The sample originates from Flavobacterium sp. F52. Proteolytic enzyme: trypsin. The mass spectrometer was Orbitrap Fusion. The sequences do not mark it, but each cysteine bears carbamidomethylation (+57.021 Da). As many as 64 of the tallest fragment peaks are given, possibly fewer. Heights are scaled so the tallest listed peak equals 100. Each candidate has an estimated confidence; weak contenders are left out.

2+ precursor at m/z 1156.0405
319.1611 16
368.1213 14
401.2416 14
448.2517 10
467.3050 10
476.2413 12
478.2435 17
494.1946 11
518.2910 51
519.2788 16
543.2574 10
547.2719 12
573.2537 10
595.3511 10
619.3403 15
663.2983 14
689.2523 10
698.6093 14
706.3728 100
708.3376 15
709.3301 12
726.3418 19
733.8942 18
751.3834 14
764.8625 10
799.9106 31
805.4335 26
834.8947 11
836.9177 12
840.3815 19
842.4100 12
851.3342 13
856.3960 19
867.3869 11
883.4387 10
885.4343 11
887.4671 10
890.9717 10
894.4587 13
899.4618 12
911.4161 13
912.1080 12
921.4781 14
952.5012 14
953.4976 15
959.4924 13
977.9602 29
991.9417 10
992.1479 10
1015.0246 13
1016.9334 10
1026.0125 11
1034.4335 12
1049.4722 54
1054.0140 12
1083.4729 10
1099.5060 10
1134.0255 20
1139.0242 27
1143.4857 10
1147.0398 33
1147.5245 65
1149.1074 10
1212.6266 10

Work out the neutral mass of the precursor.
Computed: 2310.066 Da. Method: (m/z − 1.00728) × 2.

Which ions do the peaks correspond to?
518.2910 is y6, 619.3403 is y7, 706.3728 is y8, 805.4335 is y9, 952.5012 is y10, 991.9417 is y19 2+, 1099.5060 is y21 2+, 476.2413 is b4, 726.3418 is b6, 840.3815 is b7, 1143.4857 is b10, 708.3376 is b6-H2O, 448.2517 is a4, 1147.0398 is precursor-H2O 2+, 1147.5245 is precursor-NH3 2+, 953.4976 is y10 isotope

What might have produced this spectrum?
LTNFSYNSTDDTFVSTGTGGVK - confident, 99%

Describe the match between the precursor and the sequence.
The deviation from the calculated m/z of 1156.0399 is +0.5 ppm.

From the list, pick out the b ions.
b4, b6, b7 and b10.

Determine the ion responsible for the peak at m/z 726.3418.
Assignment for m/z 726.3418: b6, i.e. the first 6 residues (LTNFSY), charge 1+.

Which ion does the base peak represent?
The ion y8 accounts for m/z 706.3728: the last 8 residues (STGTGGVK), charge 1+.